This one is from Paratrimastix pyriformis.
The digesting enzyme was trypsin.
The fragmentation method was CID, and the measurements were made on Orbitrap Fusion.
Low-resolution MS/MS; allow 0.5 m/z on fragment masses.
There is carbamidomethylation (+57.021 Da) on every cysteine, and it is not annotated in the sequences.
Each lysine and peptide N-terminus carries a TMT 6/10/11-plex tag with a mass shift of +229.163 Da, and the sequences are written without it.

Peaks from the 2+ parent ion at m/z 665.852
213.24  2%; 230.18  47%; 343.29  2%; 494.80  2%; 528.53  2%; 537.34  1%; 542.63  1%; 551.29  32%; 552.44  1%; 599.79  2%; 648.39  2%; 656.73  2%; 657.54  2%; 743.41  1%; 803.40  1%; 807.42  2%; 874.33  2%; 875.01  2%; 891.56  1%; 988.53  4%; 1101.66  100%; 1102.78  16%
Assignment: VAQTGGMNIPN
Reliability: secure, 99%
Molecular formula: C53[13C]4H96N15[15N]O18S | Bond coverage: 5 of 10 | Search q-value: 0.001 | From protein: Fascin-like domain-containing protein (PAPYR_8497, A0ABQ8UF56) | Protein positions: 57-67 | Protein's organism: Paratrimastix pyriformis | Measured neutral mass: 1329.689 Da | Cleavage: one end was not made by the enzyme
Annotation:
m/z 230.18: y2
m/z 343.29: y3
m/z 528.53: b3
m/z 656.73: parent-H2O(2+)
m/z 743.41: b6
m/z 874.33: b7
m/z 988.53: b8
m/z 1101.66: b9
m/z 1102.78: b9+i